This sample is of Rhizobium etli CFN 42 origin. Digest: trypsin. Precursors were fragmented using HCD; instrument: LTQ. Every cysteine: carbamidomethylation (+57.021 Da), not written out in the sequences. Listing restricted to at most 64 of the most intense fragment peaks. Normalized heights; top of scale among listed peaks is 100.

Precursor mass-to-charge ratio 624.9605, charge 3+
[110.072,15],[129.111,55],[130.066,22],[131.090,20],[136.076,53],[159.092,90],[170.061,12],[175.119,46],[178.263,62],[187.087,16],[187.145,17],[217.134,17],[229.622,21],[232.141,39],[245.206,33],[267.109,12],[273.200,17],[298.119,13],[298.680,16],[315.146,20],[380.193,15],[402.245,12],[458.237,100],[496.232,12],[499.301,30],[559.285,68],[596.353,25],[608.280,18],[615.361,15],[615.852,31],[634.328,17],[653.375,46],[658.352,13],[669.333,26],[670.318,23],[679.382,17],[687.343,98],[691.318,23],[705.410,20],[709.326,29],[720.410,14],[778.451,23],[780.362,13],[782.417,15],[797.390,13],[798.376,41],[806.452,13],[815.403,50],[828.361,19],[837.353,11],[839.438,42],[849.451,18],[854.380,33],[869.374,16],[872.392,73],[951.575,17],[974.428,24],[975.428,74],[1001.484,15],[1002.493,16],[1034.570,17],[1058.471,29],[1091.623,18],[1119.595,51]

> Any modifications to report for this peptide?
No, there is none to report.

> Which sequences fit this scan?
  GEGHNLTYWQQTPEGR - 99%

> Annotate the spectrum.
y1 175.12, y2 232.14, y4 458.24, y4++ 229.62, y5 559.29, y6 687.34, y7 815.40, y8 1001.48, b6 608.28, b7 709.33, b8 872.39, b9 1058.47, y6-H2O 669.33, y6-NH3 670.32, y7-H2O 797.39, y7-NH3 798.38, b7-H2O 691.32, b8-H2O 854.38, internal WQ 315.15, immonium H 110.07, immonium Y 136.08, immonium W 159.09, y8 isotope 1002.49

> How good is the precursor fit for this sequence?
Theory gives m/z 624.9590; the error is then +2.5 ppm.